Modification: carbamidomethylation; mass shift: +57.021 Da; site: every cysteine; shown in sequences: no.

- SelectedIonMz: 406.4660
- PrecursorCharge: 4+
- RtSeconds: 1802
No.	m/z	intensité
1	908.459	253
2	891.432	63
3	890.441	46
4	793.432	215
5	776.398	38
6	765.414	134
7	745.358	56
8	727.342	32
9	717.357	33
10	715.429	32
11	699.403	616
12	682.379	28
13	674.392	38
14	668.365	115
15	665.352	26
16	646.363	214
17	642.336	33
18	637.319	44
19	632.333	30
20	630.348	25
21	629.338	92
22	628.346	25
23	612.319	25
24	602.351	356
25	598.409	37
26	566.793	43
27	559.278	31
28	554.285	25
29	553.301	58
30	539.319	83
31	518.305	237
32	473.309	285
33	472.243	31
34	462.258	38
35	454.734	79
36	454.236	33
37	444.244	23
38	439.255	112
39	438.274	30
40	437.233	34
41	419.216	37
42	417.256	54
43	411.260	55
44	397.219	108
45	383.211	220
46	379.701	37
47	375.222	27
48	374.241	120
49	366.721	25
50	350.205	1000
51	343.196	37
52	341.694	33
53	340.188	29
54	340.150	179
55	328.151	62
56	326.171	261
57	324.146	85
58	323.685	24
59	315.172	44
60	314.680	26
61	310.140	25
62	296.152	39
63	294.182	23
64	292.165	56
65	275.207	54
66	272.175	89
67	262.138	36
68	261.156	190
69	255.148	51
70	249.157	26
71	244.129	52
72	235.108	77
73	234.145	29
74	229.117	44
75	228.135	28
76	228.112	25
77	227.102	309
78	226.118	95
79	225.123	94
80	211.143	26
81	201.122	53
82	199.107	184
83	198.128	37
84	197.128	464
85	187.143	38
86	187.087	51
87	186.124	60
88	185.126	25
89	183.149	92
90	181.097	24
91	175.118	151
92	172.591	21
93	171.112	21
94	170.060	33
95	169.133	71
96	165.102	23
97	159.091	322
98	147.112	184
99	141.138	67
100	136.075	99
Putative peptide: KVDESWLPETYKK, probability 0.98
Modifications: none
Formula: C75H115N17O23
Calculated mass: 1621.8352 Da
Precursor error: -0.2 ppm
Share of listed intensity explained: 22%
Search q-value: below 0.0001
From protein: Increased recombination centers protein 22 (IRC22, P40006)
Location: 213-225
Labelled peaks:
- Y immonium, 136.075
- y1, 147.112
- W immonium, 159.091
- b2-NH3, 211.143
- b4-NH3^2+, 228.112
- y4-H2O^2+, 261.156
- y2, 275.207
- int(PET-H2O), 310.140
- b3-NH3, 326.171
- int(PET), 328.151
- int(LPE), 340.188
- b3, 343.196
- y6^2+, 383.211
- y3, 438.274
- a4, 444.244
- b4-H2O, 454.236
- b4, 472.243
- y4, 539.319
- b5, 559.278
- y5, 668.365
- a6, 717.357
- b6-H2O, 727.342
- b6, 745.358
- y6, 765.414

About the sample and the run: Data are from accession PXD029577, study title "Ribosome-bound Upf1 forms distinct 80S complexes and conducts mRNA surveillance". In terms of species, the sample is from Saccharomyces cerevisiae. Sample conditions: method: Orbitrap Fusion Lumos, C-terminal FLAG tag dataset. The digesting enzyme was trypsin.